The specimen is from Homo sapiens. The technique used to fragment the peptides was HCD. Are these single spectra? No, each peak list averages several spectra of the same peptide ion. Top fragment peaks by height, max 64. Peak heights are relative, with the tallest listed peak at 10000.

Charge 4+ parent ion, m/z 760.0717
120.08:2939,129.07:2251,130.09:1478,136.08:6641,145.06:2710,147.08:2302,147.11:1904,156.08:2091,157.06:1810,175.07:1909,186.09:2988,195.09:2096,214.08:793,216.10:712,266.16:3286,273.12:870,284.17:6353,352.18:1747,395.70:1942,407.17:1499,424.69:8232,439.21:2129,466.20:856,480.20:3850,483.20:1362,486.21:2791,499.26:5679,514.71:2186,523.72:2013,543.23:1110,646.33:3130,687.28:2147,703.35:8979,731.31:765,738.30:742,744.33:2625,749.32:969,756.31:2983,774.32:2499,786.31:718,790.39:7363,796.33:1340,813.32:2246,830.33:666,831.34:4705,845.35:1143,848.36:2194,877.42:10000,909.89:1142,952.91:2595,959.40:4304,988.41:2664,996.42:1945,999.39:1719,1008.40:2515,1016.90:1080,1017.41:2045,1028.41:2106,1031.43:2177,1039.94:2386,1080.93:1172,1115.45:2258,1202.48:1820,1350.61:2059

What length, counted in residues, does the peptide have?
Number of residues: 31.

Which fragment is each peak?
y1 +K 147.11, y2 +H 284.17, y4 +SQ 499.26, y5 +F 646.33, y6 +G 703.35, y6(2+) 352.18, y7 +S 790.39, y7(2+) 395.70, y8 +S 877.42, y8(2+) 439.21, y14 1350.61, y15(2+) +H 744.33, y19(2+) 952.91, y20(2+) +S 996.42, y21(2+) +S 1039.94, b4 486.21, b5 +G 543.23, b7 +SG 687.28, b8 +S 774.32, b9 +G 831.34, b10 +Q 959.40, b10(2+) 480.20, b11(2+) +S 523.72, b22(2+) 1016.90, b23(2+) +Q 1080.93, y1-NH3 130.09, y2-H2O 266.16, y21-NH3(2+) 1031.43, b8-H2O 756.31, b9-H2O 813.32, b9-H2O(2+) 407.17, b11-H2O 1028.41, b11-H2O(2+) 514.71, b12-H2O 1115.45, b13-H2O 1202.48, b22-NH3(2+) 1008.40, int. GS 145.06, int. SS-CO 147.08, int. SS-H2O 157.06, int. SS 175.07, int. GQ 186.09, int. HG 195.09, int. QS 216.10, int. SGQ 273.12, immonium F 120.08, immonium Y 136.08, b22(2+) M+1 1017.41

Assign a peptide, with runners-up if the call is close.
YGQHGSGSGQSSSNDTHGSGSGQSSGFSQHK
Confidence: very strong, 99%

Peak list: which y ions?
y1, y2, y4, y5, y6, y7, y8, y14, y15, y19, y20 and y21.

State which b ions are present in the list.
b4, b5, b7, b8, b9, b10, b11, b22 and b23.

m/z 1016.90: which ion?
m/z 1016.90 represents b22(2+), namely the first 22 residues (YGQHGSGSGQSSSNDTHGSGSG), charge 2+.